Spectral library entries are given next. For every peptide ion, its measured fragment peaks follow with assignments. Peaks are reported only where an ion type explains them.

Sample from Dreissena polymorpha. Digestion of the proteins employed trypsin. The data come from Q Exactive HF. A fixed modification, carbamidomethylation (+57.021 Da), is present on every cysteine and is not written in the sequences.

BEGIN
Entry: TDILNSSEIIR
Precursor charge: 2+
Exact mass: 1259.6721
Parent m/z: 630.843
mz;height;Ion
102.055;2;imm E
158.093;2;y1-17
175.119;23;y1
189.087;14;a2
199.181;16;internal IL-28
201.124;9;internal DI-28
202.082;4;internal NS
217.082;57;b2
227.176;9;internal IL
228.135;4;internal LN
229.119;2;internal DI
271.176;5;y2-17
288.203;8;y2
302.172;6;a3
312.155;5;b3-18
330.165;38;b3
401.287;10;y3
418.157;2;internal NSSE
443.247;1;b4
530.326;5;y4
617.363;18;y5
704.393;34;y6
800.425;4;y7-18
801.413;18;y7-17
818.436;100;y7
913.516;2;y8-18
914.500;10;y8-17
931.519;71;y8
1044.602;16;y9
END
Assignment confidence: 99%